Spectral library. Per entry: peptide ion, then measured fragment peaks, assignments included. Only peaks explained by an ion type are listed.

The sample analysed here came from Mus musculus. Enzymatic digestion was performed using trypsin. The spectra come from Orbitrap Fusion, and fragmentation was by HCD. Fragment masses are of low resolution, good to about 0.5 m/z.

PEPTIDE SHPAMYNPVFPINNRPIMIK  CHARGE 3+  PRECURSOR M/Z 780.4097
129.11   12 = y1-H2O; 136.06   11 = immonium Y; 147.04   10 = y1; 197.02   20 = a2 or b4++; 208.03   16 = b2-NH3;
225.10   100 = b2; 393.11   5 = b4; 401.23   8 = b7++; 449.73   9 = b8++; 524.24   6 = b5;
598.46   18 = y10++; 601.43   5 = y5; 671.72   6 = y11++; 705.90   11 = y18+++; 769.99   19 = y13++;
773.27   8 = a7; 801.23   33 = b7; 802.26   13 = b7 M+1; 826.70   10 = y14++; 871.54   7 = y7;
908.54   9 = y15++; 985.50   14 = y8; 997.49   8 = b9; 1009.71   9 = y17++; 1040.67   7 = b18++;
1058.18   82 = y18++; 1144.45   5 = b10; 1195.63   53 = y10; 1196.66   25 = y10 M+1; 1342.71   23 = y11;
1343.63   14 = y11 M+1; 1538.83   19 = y13; 1539.86   9 = y13 M+1
ID confidence: 99%

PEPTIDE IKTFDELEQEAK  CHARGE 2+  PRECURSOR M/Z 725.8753
129.15   100 = y1-H2O; 147.10   18 = y1; 218.13   24 = y2; 242.13   25 = b2; 343.08   9 = b3;
475.17   10 = y4; 669.38   23 = y11++; 716.96   22 = precursor-H2O++; 846.51   10 = y7; 961.41   20 = y8;
1090.45   13 = y9-H2O; 1108.50   19 = y9; 1109.48   14 = y9 M+1; 1191.49   14 = y10-H2O; 1209.50   52 = y10;
1210.55   30 = y10 M+1; 1304.66   7 = b11
ID confidence: 99%

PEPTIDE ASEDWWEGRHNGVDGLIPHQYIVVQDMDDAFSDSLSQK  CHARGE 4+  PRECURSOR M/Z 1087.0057
129.04   40 = y1-H2O; 140.97   26 = b2-H2O; 362.30   41 = y3; 562.37   45 = y5; 677.35   26 = y6;
762.69   93 = b20+++ or b13++; 764.32   79 = y7; 816.83   86 = b21+++; 854.51   100 = b22+++; 887.70   86 = b23+++;
911.41   70 = y8; 920.67   45 = b24+++; 962.08   75 = b17++; 982.46   42 = y9; 1079.06   36 = b19++;
1145.67   33 = b30+++; 1212.57   69 = y11; 1281.24   42 = b22++; 1330.84   46 = b23++; 1390.63   30 = y36-H2O+++ or y36-NH3+++;
1501.91   52 = b26++
ID confidence: 99%

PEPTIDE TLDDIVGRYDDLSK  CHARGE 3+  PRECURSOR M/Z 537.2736
129.09   15 = y1-H2O; 136.09   6 = immonium Y; 147.07   14 = y1; 187.12   94 = a2; 215.11   16 = b2;
234.11   13 = y2; 347.17   9 = y3; 462.19   5 = y4; 477.44   5 = y8++; 526.87   10 = y9++;
583.48   12 = y10++; 640.93   20 = y11++; 698.43   100 = y12++; 714.44   2 = b7; 740.35   4 = y6;
755.14   19 = y13++; 953.34   5 = y8; 954.45   2 = y8 M+1; 1052.50   3 = y9
ID confidence: 99%

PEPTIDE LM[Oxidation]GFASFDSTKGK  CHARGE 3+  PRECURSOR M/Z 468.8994
120.19   98 = immonium F; 129.10   85 = y1-H2O; 204.14   31 = y2; 217.13   65 = y4++; 312.13   64 = b6++;
332.14   29 = y3; 363.16   47 = y10+++; 391.90   24 = y7++; 502.28   19 = y5-H2O; 520.28   72 = y5;
521.20   19 = y5 M+1; 605.23   18 = b6-H2O; 635.25   100 = y6; 636.26   20 = y6 M+1; 782.36   40 = y7;
869.39   44 = y8; 870.40   18 = y8 M+1; 922.40   11 = y9-H2O; 940.45   41 = y9; 941.43   16 = y9 M+1;
1144.53   5 = y11; 1145.53   2 = y11 M+1
ID confidence: 99%